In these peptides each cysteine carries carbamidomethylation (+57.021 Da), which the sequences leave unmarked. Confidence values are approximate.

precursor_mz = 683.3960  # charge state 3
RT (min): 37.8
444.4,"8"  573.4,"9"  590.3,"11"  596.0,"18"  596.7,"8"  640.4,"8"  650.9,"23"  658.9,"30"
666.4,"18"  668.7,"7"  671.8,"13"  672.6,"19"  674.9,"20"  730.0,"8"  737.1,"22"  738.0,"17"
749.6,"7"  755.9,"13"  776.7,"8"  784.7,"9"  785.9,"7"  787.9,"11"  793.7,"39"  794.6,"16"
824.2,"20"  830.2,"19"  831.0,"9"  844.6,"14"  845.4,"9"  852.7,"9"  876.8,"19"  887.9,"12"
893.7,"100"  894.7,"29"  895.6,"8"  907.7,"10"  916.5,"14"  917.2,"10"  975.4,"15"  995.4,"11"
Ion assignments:
573.4: y5
444.4: y8²⁺
737.1: y14²⁺
793.7: y15²⁺
893.7: y17²⁺
975.4: y18²⁺
916.5: b17²⁺
Proposed sequence: VYSILGATLKDEGKLLEAK
Conf.: 0.99
Mods: none | Monoisotopic mass: 2047.1565 Da | Precursor mass error: +4.7 ppm | Intensity explained: 31% | Cleavages seen: 7 of 18 | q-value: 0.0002 | Observed mass: 2047.166 Da | Residues whose order the peaks leave open: S3-I4, G6-D11, E12-K14, L15-E17, A18-K19

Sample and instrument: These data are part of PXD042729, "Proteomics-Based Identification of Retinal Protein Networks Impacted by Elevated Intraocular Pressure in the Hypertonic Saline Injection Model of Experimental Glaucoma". Taxonomy: Rattus norvegicus. Experimental condition: strain: Brown Norway; material: retina. Digest: trypsin. The mass spectrometer was LTQ Orbitrap Velos. Fragment masses are of low resolution, good to about 0.5 m/z.